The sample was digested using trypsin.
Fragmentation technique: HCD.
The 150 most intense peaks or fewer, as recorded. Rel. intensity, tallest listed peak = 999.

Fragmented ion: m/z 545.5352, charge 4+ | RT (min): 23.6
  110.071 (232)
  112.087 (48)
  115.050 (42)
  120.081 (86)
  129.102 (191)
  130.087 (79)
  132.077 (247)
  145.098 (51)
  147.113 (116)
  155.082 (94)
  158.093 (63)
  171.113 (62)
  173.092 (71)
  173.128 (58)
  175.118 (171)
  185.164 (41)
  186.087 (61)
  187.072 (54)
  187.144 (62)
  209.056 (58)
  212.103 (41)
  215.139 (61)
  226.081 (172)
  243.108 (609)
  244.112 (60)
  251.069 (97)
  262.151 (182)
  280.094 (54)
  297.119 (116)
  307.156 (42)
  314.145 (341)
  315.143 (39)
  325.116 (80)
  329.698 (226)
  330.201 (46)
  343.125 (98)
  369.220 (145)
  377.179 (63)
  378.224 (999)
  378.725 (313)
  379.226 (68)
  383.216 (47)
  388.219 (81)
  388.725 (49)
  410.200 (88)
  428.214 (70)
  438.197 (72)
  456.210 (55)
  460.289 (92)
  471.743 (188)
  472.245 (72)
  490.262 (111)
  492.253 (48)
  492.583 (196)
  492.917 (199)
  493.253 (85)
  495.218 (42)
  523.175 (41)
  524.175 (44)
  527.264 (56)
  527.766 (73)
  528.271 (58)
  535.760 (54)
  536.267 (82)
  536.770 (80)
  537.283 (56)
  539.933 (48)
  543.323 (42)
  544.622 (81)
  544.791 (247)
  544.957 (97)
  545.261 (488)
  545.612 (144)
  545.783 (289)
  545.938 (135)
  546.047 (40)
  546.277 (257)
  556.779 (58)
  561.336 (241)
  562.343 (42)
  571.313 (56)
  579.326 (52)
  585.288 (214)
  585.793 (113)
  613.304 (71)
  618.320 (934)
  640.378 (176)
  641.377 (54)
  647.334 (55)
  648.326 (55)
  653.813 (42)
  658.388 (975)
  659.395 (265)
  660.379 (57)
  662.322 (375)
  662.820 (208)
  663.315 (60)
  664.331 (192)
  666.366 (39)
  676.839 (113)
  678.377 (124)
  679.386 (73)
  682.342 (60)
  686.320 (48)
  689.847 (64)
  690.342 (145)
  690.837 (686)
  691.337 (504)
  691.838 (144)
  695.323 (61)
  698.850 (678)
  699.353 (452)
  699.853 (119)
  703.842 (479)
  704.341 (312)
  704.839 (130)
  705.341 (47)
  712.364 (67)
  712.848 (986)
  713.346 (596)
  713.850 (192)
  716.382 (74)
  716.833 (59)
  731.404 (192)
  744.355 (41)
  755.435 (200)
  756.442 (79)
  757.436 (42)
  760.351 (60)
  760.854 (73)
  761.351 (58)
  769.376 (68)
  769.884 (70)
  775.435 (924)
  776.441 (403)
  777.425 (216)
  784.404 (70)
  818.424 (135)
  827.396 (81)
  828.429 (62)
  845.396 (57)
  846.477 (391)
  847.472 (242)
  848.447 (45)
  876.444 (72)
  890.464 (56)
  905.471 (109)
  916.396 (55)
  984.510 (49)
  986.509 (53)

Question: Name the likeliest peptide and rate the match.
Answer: SRGPSQVDREGPGTPPTTLAR
Match probability: 99%

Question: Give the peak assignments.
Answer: y1+ = 175.118, y4+ = 460.289, y5+ = 561.336, y6+ = 658.388, y6++ = 329.698, y7+ = 755.435, y7++ = 378.224, b6+ = 613.304, b6++ = 307.156, b7+ = 712.364, b8+ = 827.396, b9++ = 492.253, b10++ = 556.779, b11++ = 585.288, b13++ = 662.322, b14++ = 712.848, y1-NH3+ = 158.093, y5-H2O+ = 543.323, y6-H2O+ = 640.378, y7-H2O++ = 369.220, b13-NH3++ = 653.813, b14-H2O++ = 703.842, internal GPG = 212.103, immonium R-NH3 = 112.087, y6++ isotope = 330.201, y7++ isotope = 378.725, y7++ 2nd isotope = 379.226, y5+ isotope = 562.343, b11++ isotope = 585.793, y6-H2O+ isotope = 641.377, y6+ isotope = 659.395, b13++ isotope = 662.820, b14-H2O++ isotope = 704.341, b14-H2O++ 2nd isotope = 704.839, b14-H2O++ 3rd isotope = 705.341, b14++ isotope = 713.346, b14++ 2nd isotope = 713.850, y7+ isotope = 756.442
Probably co-isolated: EGSSIGAIDSR (2+, m/z 546.27): b2+ = 187.072, y2+ = 262.151, y3+ = 377.179, y4+ = 490.262, y6+ = 618.320, y7+ = 731.404, y9+ = 905.471